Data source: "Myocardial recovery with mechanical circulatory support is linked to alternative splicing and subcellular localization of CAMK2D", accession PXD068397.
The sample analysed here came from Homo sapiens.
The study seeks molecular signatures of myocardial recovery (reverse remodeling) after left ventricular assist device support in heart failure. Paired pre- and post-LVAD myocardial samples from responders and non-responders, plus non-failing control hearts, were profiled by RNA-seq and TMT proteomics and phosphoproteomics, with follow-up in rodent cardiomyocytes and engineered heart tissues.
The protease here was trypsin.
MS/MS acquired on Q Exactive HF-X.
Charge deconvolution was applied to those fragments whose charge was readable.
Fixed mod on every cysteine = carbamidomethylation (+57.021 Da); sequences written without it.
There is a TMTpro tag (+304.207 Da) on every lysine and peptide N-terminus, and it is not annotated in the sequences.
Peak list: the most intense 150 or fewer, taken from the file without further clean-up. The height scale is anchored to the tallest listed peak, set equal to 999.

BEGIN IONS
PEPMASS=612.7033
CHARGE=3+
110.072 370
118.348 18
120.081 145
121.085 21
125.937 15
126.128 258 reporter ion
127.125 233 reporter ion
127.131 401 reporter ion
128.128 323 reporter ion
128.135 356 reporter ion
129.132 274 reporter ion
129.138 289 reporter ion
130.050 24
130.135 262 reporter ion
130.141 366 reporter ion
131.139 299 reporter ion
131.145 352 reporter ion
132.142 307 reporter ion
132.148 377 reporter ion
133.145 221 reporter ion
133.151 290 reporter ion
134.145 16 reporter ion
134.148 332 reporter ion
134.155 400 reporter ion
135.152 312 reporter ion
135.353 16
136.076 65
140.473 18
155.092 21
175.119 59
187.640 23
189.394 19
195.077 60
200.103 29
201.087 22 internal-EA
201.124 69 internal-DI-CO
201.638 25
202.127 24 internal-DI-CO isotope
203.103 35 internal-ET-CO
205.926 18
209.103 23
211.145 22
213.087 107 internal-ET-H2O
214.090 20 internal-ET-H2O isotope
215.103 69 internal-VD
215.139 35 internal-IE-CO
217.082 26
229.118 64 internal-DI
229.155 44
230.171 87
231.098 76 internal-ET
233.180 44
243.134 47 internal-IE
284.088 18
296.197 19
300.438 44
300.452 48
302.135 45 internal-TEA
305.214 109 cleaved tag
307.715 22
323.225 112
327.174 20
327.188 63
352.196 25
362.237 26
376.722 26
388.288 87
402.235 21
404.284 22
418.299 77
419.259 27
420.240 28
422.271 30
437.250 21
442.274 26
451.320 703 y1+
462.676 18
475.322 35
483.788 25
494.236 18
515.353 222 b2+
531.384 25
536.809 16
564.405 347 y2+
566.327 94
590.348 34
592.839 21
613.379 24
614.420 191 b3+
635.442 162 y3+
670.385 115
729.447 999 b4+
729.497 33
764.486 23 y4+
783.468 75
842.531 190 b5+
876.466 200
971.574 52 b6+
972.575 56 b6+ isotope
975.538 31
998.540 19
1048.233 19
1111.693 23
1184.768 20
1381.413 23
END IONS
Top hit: PLVDIETEALK
Reliability: 99%
Modified residues: only the fixed ones
Monoisotopic mass: 1835.0901 Da
Mass error: -1.1 ppm
Explained intensity: 77%
Cleavages seen: 9 of 10
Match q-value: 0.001
Neutral mass: 1835.088 Da
Order not fixed by the main ion series: P1-L2